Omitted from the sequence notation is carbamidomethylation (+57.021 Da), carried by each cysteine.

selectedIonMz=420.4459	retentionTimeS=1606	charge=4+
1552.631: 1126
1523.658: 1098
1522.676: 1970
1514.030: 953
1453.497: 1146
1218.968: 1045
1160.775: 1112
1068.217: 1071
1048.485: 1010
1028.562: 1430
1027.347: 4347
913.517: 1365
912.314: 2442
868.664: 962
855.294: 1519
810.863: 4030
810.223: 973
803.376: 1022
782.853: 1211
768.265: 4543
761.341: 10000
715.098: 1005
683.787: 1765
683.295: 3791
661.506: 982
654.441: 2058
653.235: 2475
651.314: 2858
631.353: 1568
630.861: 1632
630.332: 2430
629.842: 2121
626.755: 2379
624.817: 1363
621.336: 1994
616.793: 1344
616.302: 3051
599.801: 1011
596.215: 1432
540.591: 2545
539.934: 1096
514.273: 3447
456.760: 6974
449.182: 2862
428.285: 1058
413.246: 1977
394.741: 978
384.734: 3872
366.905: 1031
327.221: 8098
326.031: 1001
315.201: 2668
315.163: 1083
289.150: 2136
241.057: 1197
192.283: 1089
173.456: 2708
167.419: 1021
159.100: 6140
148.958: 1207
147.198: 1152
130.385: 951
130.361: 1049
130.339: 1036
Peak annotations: y13 at 1522.676; z1 +R at 159.100; z2 +R at 315.201; z3 +L at 428.285; z5++ +KP at 327.221; z6++ +D at 384.734; z7++ +G at 413.246; z8++ +S at 456.760; z9++ +D at 514.273; z11++ +M(ox)G at 616.302; c3 +VGD at 289.150; c4 +C at 449.182; c5 +M(ox) at 596.215; c6 +G at 653.235; c7 +D at 768.265; c8 +S at 855.294; c9 +G at 912.314; c10 +D at 1027.347; c12++ +KP at 626.755; c13++ +L at 683.295; c14++ +R at 761.341; z5+H at 654.441; z8+H at 913.517
Best match: VGDCM(ox)GDSGDKPLRR
Probability: 0.99
Modified residues: oxidation on M5; Monoisotopic mass: 1677.7563 Da; Mass error: -1.1 ppm; Matched intensity: 58%; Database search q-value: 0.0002; Protein's organism: Mus musculus; Measured neutral mass: 1677.754 Da

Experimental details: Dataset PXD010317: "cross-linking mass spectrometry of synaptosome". Taxonomy: Mus musculus. Sample conditions: run type: fraction series; strain: C57BL/6; material: hippocampus; extract: synaptosome fraction; treatment: DSSO cross-linking; fraction: SCX fraction 19. For digestion, trypsin was used. Instrument used: LTQ Orbitrap Elite. Fragmentation used: ETD.